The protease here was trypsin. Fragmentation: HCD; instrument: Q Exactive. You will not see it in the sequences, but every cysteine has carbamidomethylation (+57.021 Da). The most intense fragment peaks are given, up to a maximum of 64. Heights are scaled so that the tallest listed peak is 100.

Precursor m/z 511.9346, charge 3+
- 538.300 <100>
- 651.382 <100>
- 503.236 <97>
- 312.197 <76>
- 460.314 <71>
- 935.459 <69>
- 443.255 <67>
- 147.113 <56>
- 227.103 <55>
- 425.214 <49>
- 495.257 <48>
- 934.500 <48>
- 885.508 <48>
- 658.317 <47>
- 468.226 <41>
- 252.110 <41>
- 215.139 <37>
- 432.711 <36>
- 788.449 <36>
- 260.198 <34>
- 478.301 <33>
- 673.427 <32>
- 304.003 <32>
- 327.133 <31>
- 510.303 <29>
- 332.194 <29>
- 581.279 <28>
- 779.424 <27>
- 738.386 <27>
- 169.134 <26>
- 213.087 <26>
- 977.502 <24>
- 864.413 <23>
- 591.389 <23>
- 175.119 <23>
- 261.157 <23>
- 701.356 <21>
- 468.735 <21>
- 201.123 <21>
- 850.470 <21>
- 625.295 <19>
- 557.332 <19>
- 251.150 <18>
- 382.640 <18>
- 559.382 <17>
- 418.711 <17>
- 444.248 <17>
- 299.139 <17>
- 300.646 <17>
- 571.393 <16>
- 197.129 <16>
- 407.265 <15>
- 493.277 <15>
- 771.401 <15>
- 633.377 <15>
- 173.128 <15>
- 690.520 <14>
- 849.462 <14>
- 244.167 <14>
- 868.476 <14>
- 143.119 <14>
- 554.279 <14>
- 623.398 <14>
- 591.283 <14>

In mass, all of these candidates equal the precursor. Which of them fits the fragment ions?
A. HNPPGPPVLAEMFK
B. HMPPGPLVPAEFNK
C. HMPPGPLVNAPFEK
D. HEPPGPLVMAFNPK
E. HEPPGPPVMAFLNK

A = HNPPGPPVLAEMFK.

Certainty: 99%
Peaks accounted for: {"b5": 503.24, "y1": 147.11, "y3": 425.21, "y8": 934.50, "b2": 252.11, "y6": 738.39, "y5": 625.30, "b6^2": 300.65}